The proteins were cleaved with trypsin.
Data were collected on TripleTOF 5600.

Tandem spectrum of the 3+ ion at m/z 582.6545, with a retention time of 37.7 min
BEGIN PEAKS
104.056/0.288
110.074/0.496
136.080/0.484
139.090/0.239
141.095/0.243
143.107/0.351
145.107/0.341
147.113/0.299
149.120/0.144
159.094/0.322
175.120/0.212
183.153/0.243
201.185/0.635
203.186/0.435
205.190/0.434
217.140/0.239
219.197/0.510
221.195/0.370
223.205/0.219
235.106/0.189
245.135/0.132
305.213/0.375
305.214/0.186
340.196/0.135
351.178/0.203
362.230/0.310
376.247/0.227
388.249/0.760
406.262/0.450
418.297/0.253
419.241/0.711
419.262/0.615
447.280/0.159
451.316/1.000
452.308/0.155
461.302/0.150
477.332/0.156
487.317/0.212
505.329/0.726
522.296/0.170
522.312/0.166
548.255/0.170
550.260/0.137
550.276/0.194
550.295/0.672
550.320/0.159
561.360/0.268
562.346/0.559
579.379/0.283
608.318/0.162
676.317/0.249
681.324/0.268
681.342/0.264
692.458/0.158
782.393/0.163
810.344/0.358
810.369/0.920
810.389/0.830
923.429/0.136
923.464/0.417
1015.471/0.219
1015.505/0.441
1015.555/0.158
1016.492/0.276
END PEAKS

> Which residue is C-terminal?
K (lysine).

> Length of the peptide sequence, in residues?
Residues: 9.

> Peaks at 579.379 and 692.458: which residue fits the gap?
The difference is 113.079, which corresponds to leucine or isoleucine (L/I), residue mass 113.084.

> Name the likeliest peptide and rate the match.
[iTRAQ8plex]-NMMEIMIQK[iTRAQ8plex] 99%

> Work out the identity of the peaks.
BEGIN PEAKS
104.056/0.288 imm M
110.074/0.496 ?
136.080/0.484 ?
139.090/0.239 ?
141.095/0.243 ?
143.107/0.351 ?
145.107/0.341 ?
147.113/0.299 ?
149.120/0.144 ?
159.094/0.322 ?
175.120/0.212 ?
183.153/0.243 ?
201.185/0.635 ?
203.186/0.435 ?
205.190/0.434 ?
217.140/0.239 ?
219.197/0.510 ?
221.195/0.370 ?
223.205/0.219 ?
235.106/0.189 ?
245.135/0.132 ?
305.213/0.375 whole tag
305.214/0.186 ?
340.196/0.135 ?
351.178/0.203 ?
362.230/0.310 ?
376.247/0.227 ?
388.249/0.760 ?
406.262/0.450 ?
418.297/0.253 ?
419.241/0.711 ?
419.262/0.615 b1
447.280/0.159 ?
451.316/1.000 y1
452.308/0.155 ?
461.302/0.150 ?
477.332/0.156 ?
487.317/0.212 ?
505.329/0.726 ?
522.296/0.170 a2
522.312/0.166 ?
548.255/0.170 ?
550.260/0.137 ?
550.276/0.194 ?
550.295/0.672 b2
550.320/0.159 ?
561.360/0.268 ?
562.346/0.559 y2-NH3
579.379/0.283 y2
608.318/0.162 ?
676.317/0.249 ?
681.324/0.268 ?
681.342/0.264 b3
692.458/0.158 y3
782.393/0.163 ?
810.344/0.358 ?
810.369/0.920 ?
810.389/0.830 b4
923.429/0.136 ?
923.464/0.417 b5
1015.471/0.219 ?
1015.505/0.441 ?
1015.555/0.158 ?
1016.492/0.276 ?
END PEAKS

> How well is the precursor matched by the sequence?
Theoretical m/z 582.6573; mass error -4.7 ppm.

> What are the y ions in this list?
y1, y2 and y3.